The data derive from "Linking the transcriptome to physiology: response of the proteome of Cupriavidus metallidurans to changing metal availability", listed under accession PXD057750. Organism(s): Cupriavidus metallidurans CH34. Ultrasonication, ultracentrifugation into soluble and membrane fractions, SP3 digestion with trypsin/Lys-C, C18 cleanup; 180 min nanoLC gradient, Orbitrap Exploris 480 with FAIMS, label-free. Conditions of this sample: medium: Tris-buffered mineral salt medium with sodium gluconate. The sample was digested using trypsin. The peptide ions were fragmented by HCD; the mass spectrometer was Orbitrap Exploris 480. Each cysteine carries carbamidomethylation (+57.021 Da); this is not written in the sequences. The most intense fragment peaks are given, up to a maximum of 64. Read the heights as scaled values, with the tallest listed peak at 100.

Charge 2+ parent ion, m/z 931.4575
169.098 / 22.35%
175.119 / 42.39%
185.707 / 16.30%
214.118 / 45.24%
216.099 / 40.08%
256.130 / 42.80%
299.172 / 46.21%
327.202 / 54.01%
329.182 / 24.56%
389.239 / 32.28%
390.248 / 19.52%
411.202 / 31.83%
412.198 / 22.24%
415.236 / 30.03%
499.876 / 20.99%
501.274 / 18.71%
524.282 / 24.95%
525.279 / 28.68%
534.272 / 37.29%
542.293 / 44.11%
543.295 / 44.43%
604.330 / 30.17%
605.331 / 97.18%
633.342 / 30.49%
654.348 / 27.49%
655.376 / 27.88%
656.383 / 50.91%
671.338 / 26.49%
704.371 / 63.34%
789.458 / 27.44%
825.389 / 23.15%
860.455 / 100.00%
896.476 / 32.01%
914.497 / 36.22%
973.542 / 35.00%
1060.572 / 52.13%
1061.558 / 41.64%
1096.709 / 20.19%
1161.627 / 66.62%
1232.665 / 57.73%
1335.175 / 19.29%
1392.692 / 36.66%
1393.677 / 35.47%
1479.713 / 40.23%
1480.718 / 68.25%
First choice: VDPASCATSLGVVTSGANR - 0.99
Modified residues: only the fixed ones; Calculated mass: 1860.9000 Da; Precursor error: +0.3 ppm; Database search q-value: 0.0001; Organism: Cupriavidus metallidurans; Neutral mass: 1860.900 Da; Order taken from the database: V1-A4, G11-V12, V13-N18
Fragment assignments:
mz,ion
175.119,y1
216.099,internal SGA
256.130,internal PAS
704.371,y7
860.455,y9
973.542,y10
1060.572,y11
1161.627,y12
1232.665,y13
1392.692,y14
1479.713,y15
1480.718,y15+i